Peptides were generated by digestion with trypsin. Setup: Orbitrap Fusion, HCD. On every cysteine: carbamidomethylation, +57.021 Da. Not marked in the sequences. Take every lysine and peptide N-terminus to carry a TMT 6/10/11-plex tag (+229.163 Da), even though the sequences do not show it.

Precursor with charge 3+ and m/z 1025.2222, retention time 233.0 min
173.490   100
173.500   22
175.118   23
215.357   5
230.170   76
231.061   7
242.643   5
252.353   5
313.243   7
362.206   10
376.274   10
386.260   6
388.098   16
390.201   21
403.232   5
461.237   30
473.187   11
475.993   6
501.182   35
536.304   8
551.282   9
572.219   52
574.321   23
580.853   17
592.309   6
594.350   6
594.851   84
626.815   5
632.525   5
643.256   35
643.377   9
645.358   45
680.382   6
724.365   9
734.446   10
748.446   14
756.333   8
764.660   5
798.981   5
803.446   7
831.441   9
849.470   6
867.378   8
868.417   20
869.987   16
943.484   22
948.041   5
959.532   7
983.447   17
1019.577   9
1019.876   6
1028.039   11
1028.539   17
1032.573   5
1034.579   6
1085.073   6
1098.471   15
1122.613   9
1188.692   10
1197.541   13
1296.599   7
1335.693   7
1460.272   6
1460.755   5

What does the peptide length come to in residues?
23 residues.

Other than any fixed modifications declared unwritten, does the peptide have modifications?
No modification to report.

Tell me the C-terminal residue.
It is arginine (R).

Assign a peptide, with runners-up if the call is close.
CALAWKPPLQDGGSDIINYIVER
Match confidence: 0.99
Other contenders: -

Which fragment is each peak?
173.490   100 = n/a
173.500   22 = n/a
175.118   23 = y1
215.357   5 = n/a
230.170   76 = tag ion
231.061   7 = n/a
242.643   5 = n/a
252.353   5 = n/a
313.243   7 = n/a
362.206   10 = a1
376.274   10 = n/a
386.260   6 = n/a
388.098   16 = n/a
390.201   21 = b1
403.232   5 = y3
461.237   30 = b2
473.187   11 = n/a
475.993   6 = n/a
501.182   35 = n/a
536.304   8 = n/a
551.282   9 = internal-PPLQD
572.219   52 = n/a
574.321   23 = b3
580.853   17 = n/a
592.309   6 = n/a
594.350   6 = n/a
594.851   84 = b6 2+
626.815   5 = n/a
632.525   5 = n/a
643.256   35 = n/a
643.377   9 = b7 2+
645.358   45 = b4
680.382   6 = n/a
724.365   9 = n/a
734.446   10 = n/a
748.446   14 = b9 2+
756.333   8 = n/a
764.660   5 = n/a
798.981   5 = n/a
803.446   7 = a5
831.441   9 = b5
849.470   6 = n/a
867.378   8 = n/a
868.417   20 = n/a
869.987   16 = b11 2+
943.484   22 = y17 2+
948.041   5 = n/a
959.532   7 = n/a
983.447   17 = n/a
1019.577   9 = n/a
1019.876   6 = n/a
1028.039   11 = b15 2+
1028.539   17 = b15 2+ 13C
1032.573   5 = n/a
1034.579   6 = n/a
1085.073   6 = n/a
1098.471   15 = n/a
1122.613   9 = n/a
1188.692   10 = b6
1197.541   13 = n/a
1296.599   7 = n/a
1335.693   7 = y12
1460.272   6 = n/a
1460.755   5 = n/a